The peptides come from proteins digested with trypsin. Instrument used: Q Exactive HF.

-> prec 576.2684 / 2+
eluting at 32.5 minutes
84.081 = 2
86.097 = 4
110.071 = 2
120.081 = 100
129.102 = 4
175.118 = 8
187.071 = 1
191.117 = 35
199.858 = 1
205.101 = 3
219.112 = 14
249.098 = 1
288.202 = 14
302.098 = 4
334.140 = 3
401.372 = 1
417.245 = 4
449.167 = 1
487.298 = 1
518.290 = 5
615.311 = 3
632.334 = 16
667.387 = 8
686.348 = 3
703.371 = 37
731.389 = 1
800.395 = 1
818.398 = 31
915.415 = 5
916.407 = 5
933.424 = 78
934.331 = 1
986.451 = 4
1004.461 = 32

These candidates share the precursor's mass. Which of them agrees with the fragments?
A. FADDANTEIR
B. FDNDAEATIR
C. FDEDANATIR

Answer: A, FADDANTEIR.

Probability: 99%
Interpreted peaks:
120.081	F immonium
933.424	y8
703.371	y6
191.117	a2
1004.461	y9
818.398	y7
632.334	y5
288.202	y2
219.112	b2
175.118	y1
518.290	y4
915.415	y8-H2O
986.451	y9-H2O
302.098	int. ADD
86.097	L/I immonium
417.245	y3
615.311	y5-NH3
686.348	y6-NH3
334.140	b3
449.167	b4
187.071	int. AD
800.395	y7-H2O